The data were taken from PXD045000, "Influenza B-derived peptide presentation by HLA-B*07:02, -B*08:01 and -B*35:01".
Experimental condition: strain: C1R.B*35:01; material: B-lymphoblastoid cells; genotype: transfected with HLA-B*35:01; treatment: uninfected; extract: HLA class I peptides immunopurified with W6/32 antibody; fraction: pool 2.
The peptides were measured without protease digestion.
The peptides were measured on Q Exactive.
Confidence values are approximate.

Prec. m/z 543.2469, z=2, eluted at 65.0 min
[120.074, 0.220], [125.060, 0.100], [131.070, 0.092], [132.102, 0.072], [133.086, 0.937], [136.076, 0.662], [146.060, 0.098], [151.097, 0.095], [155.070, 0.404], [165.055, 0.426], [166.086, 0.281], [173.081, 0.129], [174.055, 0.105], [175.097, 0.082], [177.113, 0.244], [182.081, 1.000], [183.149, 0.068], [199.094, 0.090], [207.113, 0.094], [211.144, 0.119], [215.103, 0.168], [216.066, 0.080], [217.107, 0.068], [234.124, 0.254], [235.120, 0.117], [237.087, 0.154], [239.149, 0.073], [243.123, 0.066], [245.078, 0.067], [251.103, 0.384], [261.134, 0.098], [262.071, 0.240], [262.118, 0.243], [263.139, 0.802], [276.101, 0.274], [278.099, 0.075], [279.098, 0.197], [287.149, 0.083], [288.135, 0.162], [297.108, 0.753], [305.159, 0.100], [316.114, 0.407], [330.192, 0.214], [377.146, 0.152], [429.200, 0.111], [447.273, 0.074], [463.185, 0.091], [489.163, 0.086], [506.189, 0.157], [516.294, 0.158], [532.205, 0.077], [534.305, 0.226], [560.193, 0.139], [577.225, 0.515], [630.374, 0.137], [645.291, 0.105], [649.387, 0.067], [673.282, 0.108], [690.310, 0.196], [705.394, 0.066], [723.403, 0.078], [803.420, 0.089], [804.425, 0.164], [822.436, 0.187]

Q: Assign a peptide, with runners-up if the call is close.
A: NFDEALVDY - secure

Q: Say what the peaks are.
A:
- imm Y, 136.076
- y1, 182.081
- a2, 234.124
- b2, 262.118
- y2-H2O, 279.098
- y2, 297.108
- internal-DEA, 316.114
- b3, 377.146
- internal-DEAL, 429.200
- internal-FDEA, 463.185
- b4-NH3, 489.163
- b4, 506.189
- b5-NH3, 560.193
- b5, 577.225
- b6-NH3, 673.282
- b6, 690.310